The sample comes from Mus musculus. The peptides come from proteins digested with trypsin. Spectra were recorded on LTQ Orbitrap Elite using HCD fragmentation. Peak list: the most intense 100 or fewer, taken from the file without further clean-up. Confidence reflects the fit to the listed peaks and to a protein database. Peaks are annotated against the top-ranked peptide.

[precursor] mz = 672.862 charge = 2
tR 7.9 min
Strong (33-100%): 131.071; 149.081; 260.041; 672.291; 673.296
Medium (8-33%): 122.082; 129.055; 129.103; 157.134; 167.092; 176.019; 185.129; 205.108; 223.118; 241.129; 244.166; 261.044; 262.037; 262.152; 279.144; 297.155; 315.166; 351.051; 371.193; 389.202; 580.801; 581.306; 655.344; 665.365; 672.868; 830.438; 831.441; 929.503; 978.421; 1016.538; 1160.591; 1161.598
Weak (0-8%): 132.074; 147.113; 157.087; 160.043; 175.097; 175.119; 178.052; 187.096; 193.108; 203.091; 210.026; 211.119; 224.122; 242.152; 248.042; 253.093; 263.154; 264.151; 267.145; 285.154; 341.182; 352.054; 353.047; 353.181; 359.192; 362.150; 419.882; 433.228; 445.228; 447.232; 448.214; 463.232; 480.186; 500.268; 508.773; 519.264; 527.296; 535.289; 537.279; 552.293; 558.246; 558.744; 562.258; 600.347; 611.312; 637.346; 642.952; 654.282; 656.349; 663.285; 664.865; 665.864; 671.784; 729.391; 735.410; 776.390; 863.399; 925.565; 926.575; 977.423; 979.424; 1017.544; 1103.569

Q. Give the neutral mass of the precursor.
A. 1343.709 Da, where the mass equals 2 times (m/z − 1.00728).

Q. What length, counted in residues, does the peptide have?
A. 13 amino acid residues.

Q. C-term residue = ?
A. Residue: lysine (K).

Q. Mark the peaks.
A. 147.113 y1, 244.166 y2, 600.347 y5, 729.391 y6, 830.438 y7, 929.503 y8, 1016.538 y9, 508.773 y9(2+), 1103.569 y10, 552.293 y10(2+), 1160.591 y11, 580.801 y11(2+), 637.346 y12(2+), 185.129 b2, 242.152 b3, 129.103 y1-18, 157.134 a2, 581.306 y11(2+) iso1, 831.441 y7 iso1, 1017.544 y9 iso1, 1161.598 y11 iso1

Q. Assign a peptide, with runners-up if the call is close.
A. ALGSSVTENNKPK
Confidence: very strong, 99%
Lower-ranked matches: -

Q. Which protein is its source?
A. Transport and Golgi organization protein 1 homolog (Mia3, Q8BI84), residues 546 to 558.

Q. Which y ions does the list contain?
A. y1, y2, y5, y6, y7, y8, y9, y10, y11 and y12.

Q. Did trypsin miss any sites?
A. There are none.